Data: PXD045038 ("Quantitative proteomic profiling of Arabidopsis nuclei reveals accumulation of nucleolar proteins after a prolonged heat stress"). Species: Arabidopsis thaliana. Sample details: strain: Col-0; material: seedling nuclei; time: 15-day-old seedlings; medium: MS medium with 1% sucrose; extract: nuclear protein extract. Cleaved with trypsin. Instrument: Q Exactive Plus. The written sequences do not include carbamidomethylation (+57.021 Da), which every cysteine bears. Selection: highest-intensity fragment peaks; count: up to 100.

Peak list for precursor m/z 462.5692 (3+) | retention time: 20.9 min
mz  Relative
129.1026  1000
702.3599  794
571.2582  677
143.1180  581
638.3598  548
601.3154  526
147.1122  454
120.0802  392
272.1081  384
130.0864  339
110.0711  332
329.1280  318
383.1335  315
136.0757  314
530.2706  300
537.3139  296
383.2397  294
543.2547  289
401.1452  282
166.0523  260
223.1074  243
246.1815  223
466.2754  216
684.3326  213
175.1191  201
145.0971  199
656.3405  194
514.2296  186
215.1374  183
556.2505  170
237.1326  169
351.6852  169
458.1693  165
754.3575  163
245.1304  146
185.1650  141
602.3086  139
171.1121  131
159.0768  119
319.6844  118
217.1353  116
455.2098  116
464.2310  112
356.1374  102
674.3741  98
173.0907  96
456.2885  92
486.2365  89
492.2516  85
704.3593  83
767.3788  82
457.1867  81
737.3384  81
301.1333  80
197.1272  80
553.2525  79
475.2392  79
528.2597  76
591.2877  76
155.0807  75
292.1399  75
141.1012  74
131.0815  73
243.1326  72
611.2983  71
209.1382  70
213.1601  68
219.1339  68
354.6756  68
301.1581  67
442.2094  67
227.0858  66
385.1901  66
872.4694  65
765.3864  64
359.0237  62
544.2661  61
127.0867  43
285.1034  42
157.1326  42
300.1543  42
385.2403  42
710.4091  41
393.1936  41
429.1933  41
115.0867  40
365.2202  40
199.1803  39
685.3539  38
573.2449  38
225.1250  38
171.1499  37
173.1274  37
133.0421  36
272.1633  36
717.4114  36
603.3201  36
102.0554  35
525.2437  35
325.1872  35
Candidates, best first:
- GAAGAGGLFPMPDPK 75%
Observed mass: 1384.686 Da
Marked peaks:
| m/z | ion |
|---|---|
| 129.1026 | y1-H2O |
| 702.3599 | b9 |
| 147.1122 | y1 |
| 120.0802 | immonium F |
| 130.0864 | y1-NH3 |
| 684.3326 | y6 |
| 464.2310 | y8-NH3++ |
| 492.2516 | y9-H2O++ |
| 442.2094 | b7 |
| 385.1901 | b6 |